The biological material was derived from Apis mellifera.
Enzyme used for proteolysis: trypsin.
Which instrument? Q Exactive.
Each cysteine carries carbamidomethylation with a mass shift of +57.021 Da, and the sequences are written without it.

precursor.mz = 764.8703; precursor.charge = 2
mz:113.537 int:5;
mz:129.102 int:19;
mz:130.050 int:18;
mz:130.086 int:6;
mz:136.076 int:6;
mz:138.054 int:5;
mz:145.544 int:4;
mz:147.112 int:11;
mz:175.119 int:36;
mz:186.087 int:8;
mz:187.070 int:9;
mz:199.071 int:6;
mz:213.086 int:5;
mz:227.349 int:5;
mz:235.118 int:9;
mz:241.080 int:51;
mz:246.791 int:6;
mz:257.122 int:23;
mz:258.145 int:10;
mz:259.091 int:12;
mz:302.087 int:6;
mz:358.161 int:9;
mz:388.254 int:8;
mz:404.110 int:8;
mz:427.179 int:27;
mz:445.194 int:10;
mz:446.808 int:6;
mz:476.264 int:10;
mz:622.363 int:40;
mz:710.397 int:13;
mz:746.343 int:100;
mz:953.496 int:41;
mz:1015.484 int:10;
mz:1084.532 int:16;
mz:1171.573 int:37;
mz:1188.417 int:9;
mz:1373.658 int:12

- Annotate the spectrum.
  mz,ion
147.112,y1+ +K
388.254,y3+ +LQ
622.363,y5+ +PH
953.496,y8+ +TET
1084.532,y9+ +M
1171.573,y10+ +S
130.050,b1+ +(ac)-S
259.091,b2+ +E
358.161,b3+ +V
445.194,b4+ +S
129.102,y1-H2O+
130.086,y1-NH3+
258.145,y2-NH3+
241.080,b2-H2O+
427.179,b4-H2O+
235.118,PH internal

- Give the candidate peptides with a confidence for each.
  (ac)-SEVSMTETPHLQK
Reliability: very high, 99%

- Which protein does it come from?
  Prefoldin subunit 5 (411936, A0A7M7R7G8), residues 2 to 14.

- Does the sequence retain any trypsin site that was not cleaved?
  No missed sites.

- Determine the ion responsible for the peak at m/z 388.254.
  Ion y3+ is the peak at m/z 388.254: the last 3 residues (LQK), charge 1+.